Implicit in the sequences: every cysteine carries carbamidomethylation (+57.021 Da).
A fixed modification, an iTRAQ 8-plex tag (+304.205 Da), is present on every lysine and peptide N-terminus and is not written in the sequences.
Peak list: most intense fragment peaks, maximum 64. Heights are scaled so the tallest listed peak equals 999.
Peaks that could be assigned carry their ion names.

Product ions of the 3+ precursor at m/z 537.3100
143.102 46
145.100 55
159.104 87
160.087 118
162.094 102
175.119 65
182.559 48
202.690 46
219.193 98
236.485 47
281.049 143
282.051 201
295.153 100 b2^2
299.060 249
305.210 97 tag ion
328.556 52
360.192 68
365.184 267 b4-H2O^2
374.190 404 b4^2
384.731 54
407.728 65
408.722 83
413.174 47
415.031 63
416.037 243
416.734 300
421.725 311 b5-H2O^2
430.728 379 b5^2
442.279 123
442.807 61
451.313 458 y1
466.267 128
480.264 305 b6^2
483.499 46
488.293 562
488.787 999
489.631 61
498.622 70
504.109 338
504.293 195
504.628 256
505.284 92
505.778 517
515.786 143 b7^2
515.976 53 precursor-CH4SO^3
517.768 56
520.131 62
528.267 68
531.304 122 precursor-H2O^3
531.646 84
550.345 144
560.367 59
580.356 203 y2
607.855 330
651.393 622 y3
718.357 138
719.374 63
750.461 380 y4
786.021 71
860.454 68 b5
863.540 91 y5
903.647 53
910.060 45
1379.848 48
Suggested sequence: HM[+15.9949]GTIVAQ[+0.9840]K (99%)
Modified residues: oxidation on M2 and deamidation on Q8 | Molecular formula: C56[13C]14H120N18[15N]2O20S | Theoretical neutral mass: 1608.9119 Da | Precursor mass error: -2.3 ppm | Protein's organism: Phaeodactylum tricornutum | Observed mass: 1608.908 Da | Residues the ladder does not order: H1-M2, G3-T4

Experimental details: The analysed material came from Phaeodactylum tricornutum. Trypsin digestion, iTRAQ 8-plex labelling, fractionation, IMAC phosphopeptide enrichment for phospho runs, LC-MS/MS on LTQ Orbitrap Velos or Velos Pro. Experimental condition: material: cells. Proteolytic enzyme: trypsin. Measured on LTQ Orbitrap Velos.